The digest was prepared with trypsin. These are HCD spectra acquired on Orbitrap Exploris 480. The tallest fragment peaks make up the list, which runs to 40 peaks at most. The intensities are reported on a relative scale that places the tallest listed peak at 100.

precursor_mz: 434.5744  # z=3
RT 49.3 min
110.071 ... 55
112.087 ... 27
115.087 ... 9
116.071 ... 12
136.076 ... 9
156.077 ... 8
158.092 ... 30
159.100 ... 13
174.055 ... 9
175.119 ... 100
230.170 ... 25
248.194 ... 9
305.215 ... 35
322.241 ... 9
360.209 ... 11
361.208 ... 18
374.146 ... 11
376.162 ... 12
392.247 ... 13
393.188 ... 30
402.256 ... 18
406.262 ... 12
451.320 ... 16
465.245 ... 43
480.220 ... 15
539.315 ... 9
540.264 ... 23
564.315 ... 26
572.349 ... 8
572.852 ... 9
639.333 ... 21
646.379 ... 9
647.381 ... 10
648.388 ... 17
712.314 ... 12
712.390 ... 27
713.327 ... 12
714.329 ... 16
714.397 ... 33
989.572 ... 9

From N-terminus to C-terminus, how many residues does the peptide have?
Number of residues: 9.

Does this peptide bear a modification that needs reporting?
Yes, the following: a TMTpro tag on the N-terminus and carbamidomethylation on C1.

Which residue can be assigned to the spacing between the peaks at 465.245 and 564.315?
The spacing comes out at 99.070. That corresponds to valine (V), residue mass 99.068.

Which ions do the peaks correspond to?
110.071 → immonium H
112.087 → immonium R-NH3
158.092 → y1-NH3
175.119 → y1
305.215 → whole tag
465.245 → b1
540.264 → y5
564.315 → b2
639.333 → y6

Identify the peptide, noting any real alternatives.
[TMTpro]-C[Carbamidomethyl]VVVGNGHR (0.98)

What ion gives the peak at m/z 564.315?
Peak m/z 564.315 -> b2: the first 2 residues (CV), charge 1+.

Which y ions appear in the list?
y1, y5 and y6.